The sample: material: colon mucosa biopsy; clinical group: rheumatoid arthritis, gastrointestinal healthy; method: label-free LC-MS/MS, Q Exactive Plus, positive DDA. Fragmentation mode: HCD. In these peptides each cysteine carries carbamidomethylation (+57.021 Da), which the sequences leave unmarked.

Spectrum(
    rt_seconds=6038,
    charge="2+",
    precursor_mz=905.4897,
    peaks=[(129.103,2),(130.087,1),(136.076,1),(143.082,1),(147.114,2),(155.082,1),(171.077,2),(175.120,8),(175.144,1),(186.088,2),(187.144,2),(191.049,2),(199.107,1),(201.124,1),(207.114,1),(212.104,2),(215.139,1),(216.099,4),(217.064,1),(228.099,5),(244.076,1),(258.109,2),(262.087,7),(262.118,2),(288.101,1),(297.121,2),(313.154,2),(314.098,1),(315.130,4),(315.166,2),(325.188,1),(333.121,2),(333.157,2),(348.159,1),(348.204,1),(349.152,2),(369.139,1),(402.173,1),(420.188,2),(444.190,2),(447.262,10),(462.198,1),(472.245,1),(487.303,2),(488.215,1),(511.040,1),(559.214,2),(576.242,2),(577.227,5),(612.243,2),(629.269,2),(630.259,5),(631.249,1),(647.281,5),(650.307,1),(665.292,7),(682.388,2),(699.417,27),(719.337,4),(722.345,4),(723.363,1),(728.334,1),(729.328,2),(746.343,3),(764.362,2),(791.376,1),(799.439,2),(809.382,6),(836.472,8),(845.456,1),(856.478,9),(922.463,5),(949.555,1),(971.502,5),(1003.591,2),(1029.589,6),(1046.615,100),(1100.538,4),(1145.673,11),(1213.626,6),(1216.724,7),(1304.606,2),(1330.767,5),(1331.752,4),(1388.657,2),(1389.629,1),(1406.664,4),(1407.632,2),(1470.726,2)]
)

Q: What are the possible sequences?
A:
- SGTSFNAVPLHPNTVLR 99%

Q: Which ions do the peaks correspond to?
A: y1 (175.120) | y6 (699.417) | y7 (836.472) | y8 (949.555) | y9 (1046.615) | y10 (1145.673) | y11 (1216.724) | y12 (1330.767) | b7 (665.292) | b8 (764.362) | y6-NH3 (682.388) | y9-NH3 (1029.589) | b3-H2O (228.099) | b4-H2O (315.130) | b5-H2O (462.198) | b6-H2O (576.242) | b6-NH3 (577.227) | b7-H2O (647.281) | b8-H2O (746.343) | b14-NH3 (1406.664) | NA internal (186.088) | TV internal (201.124) | PN internal (212.104) | NT internal (216.099) | FN internal (262.118) | PNT internal (313.154) | NTV internal (315.166) | FNA internal (333.157) | PLH internal (348.204) | SFN internal (349.152) | SFNA internal (420.188)